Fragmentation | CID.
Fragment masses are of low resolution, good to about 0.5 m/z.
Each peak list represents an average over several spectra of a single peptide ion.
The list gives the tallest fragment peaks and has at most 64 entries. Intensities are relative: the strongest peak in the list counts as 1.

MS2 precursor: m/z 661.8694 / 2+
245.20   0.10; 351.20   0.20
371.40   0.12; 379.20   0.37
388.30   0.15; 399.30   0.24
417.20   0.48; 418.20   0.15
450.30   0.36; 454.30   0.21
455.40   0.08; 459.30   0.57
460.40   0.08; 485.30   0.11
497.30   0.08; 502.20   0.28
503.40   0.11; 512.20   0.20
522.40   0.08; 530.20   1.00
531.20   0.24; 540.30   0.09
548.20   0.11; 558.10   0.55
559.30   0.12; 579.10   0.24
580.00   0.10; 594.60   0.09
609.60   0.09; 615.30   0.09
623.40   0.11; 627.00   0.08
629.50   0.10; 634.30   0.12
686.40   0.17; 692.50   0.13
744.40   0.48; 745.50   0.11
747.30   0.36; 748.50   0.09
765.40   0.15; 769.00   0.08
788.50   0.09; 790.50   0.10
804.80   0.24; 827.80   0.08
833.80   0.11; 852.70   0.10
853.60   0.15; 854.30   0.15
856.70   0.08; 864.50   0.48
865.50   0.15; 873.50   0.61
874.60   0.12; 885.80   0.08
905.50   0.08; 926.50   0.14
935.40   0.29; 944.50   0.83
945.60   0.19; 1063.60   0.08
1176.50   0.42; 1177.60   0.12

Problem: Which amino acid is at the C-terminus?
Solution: Lysine (K).

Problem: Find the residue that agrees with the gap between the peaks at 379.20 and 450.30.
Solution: Measured gap 71.10 versus residue mass 71.04: a match to alanine (A).

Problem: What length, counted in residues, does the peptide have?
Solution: The peptide is 13 residues long.

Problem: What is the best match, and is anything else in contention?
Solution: Q(-17.03)PAVAESVVAQIK
Match confidence: 0.99

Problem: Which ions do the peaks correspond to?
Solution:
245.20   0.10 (?); 351.20   0.20 (a4)
371.40   0.12 (?); 379.20   0.37 (b4)
388.30   0.15 (y3); 399.30   0.24 (?)
417.20   0.48 (?); 418.20   0.15 (?)
450.30   0.36 (b5); 454.30   0.21 (?)
455.40   0.08 (?); 459.30   0.57 (y4)
460.40   0.08 (y4 isotope); 485.30   0.11 (?)
497.30   0.08 (?); 502.20   0.28 (?)
503.40   0.11 (?); 512.20   0.20 (?)
522.40   0.08 (y10 2+); 530.20   1.00 (?)
531.20   0.24 (?); 540.30   0.09 (y5-H2O)
548.20   0.11 (?); 558.10   0.55 (y11 2+)
559.30   0.12 (?); 579.10   0.24 (b6)
580.00   0.10 (b6 isotope); 594.60   0.09 (?)
609.60   0.09 (?); 615.30   0.09 (?)
623.40   0.11 (?); 627.00   0.08 (?)
629.50   0.10 (?); 634.30   0.12 (?)
686.40   0.17 (?); 692.50   0.13 (?)
744.40   0.48 (y7); 745.50   0.11 (y7 isotope)
747.30   0.36 (b8-H2O); 748.50   0.09 (?)
765.40   0.15 (b8); 769.00   0.08 (?)
788.50   0.09 (?); 790.50   0.10 (?)
804.80   0.24 (?); 827.80   0.08 (?)
833.80   0.11 (?); 852.70   0.10 (?)
853.60   0.15 (?); 854.30   0.15 (?)
856.70   0.08 (?); 864.50   0.48 (b9)
865.50   0.15 (b9 isotope); 873.50   0.61 (y8)
874.60   0.12 (y8 isotope); 885.80   0.08 (?)
905.50   0.08 (?); 926.50   0.14 (y9-H2O)
935.40   0.29 (b10); 944.50   0.83 (y9)
945.60   0.19 (y9 isotope); 1063.60   0.08 (b11)
1176.50   0.42 (b12); 1177.60   0.12 (b12 isotope)